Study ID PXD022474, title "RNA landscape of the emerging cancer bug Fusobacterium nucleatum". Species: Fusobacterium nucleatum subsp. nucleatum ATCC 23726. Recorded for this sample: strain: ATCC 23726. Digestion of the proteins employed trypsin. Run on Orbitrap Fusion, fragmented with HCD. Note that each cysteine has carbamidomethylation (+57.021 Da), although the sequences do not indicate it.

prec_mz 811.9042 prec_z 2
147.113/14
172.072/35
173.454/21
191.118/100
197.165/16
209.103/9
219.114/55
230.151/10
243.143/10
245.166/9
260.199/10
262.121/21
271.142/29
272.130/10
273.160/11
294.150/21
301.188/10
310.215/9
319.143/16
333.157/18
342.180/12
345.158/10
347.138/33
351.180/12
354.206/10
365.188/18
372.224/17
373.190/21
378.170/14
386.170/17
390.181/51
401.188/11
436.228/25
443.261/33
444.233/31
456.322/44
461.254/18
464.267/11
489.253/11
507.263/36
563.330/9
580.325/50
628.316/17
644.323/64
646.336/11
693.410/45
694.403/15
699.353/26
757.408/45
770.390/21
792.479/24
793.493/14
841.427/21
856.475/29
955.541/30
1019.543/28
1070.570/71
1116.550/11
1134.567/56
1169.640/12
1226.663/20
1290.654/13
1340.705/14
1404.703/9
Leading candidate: AFNGVDYVIHAAAM(ox)K
Posterior probability: 0.99
Could also be: -
Modified residues: oxidation on M14 | Theoretical neutral mass: 1621.7923 Da | Error: +1.0 ppm | Matched intensity: 69% | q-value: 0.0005 | Taxon: Fusobacterium nucleatum | Measured neutral mass: 1621.794 Da
Peaks accounted for: 147.11 -> y1+ | 191.12 -> a2+ | 219.11 -> b2+ | 230.15 -> y2-CH4SO+ | 271.14 -> int NGV | 294.15 -> y2+ | 301.19 -> y3-CH4SO+ | 319.14 -> int FNG | 333.16 -> b3+ | 351.18 -> int HAAA | 365.19 -> y3+ | 372.22 -> y4-CH4SO+ | 378.17 -> int VDY | 386.17 -> int NGVD | 390.18 -> b4+ | 436.23 -> y4+ | 443.26 -> y5-CH4SO+ | 461.25 -> a5+ | 489.25 -> b5+ | 507.26 -> y5+ | 580.33 -> y6-CH4SO+ | 644.32 -> y6+ | 693.41 -> y7-CH4SO+ | 757.41 -> y7+ | 792.48 -> y8-CH4SO+ | 856.48 -> y8+ | 955.54 -> y9-CH4SO+ | 1019.54 -> y9+ | 1070.57 -> y10-CH4SO+ | 1116.55 -> b10+ | 1134.57 -> y10+ | 1169.64 -> y11-CH4SO+ | 1226.66 -> y12-CH4SO+ | 1290.65 -> y12+ | 1340.71 -> y13-CH4SO+ | 1404.70 -> y13+